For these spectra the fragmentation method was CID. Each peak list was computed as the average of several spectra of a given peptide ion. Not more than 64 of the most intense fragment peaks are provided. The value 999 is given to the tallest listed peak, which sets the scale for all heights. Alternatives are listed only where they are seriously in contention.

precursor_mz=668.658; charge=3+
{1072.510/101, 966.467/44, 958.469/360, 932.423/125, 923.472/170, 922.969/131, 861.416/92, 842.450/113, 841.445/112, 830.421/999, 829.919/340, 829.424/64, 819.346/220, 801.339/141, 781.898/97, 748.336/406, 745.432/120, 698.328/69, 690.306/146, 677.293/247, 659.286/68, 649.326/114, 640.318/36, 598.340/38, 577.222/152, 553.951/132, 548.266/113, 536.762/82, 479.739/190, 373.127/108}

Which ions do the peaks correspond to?
548.266 y5; 677.293 y6 +E; 748.336 y7 +A; 861.416 y8 +L; 958.469 y9 +P; 479.739 y9++; 1072.510 y10 +N; 536.762 y10++; 577.222 b5; 690.306 b6 +L; 819.346 b7 +E; 932.423 b8 +I; 659.286 y6-H2O; 801.339 b7-H2O

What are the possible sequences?
SDC(cam)TLLEINPLAETADNK, probability 99%

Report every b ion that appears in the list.
b5, b6, b7 and b8.

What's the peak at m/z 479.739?
The signal at m/z 479.739 corresponds to y9++, namely the last 9 residues (PLAETADNK), charge 2+.

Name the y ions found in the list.
y5, y6, y7, y8, y9 and y10.